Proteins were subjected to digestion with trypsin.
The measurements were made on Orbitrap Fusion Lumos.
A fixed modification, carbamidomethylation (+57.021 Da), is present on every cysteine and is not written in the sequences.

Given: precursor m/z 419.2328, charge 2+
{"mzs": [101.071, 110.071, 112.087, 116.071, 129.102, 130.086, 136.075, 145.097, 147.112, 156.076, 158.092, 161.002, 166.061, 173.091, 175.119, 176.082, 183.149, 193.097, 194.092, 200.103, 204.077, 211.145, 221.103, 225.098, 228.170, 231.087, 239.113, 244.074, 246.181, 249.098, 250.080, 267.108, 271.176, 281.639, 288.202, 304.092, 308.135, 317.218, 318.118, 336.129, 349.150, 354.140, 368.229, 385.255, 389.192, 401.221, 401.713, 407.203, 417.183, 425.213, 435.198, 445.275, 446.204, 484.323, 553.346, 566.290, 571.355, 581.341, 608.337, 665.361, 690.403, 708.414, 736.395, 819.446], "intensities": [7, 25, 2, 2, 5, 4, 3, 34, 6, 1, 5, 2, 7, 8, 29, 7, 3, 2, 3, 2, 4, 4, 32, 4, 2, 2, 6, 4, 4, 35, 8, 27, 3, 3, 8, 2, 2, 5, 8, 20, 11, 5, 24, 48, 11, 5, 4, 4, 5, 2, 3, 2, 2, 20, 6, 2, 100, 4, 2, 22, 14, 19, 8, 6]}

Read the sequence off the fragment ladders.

Precursor record: m/z 419.2328 | charge 2+ | neutral mass 836.451 Da.

y series, reading in from the C-terminus, initial value water plus a proton (19.018):
y1 175.119: +156.101 = R
y2 288.202: +113.083 = L/I
y3 385.255: +97.053 = P
y4 484.323: +99.068 = V
y5 571.355: +87.032 = S
y6 708.414: +137.059 = H
Taking the last y ion from MH+ leaves 129.04 = E

b ions read from the N-terminal end; the starting point is a proton (1.007):
b2 267.108: +266.101 = tentatively E + H, order unknown
b3 354.140: +87.032 = S

The sequence assigned to this spectrum is EHSVPLR, and its computed mass is 836.450 Da. The masses do not tell L from I, so that choice is not read from the ladders.

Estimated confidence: 99%
Peak annotations:
110.071  immonium H
112.087  immonium R-NH3
158.092  y1-NH3
175.119  y1
183.149  internal-PL-CO
211.145  internal-PL
225.098  internal-HS
239.113  a2
249.098  b2-H2O
267.108  b2
271.176  y2-NH3
288.202  y2
336.129  b3-H2O
354.140  b3
368.229  y3-NH3
385.255  y3
435.198  b4-H2O
484.323  y4
553.346  y5-H2O
571.355  y5
690.403  y6-H2O
708.414  y6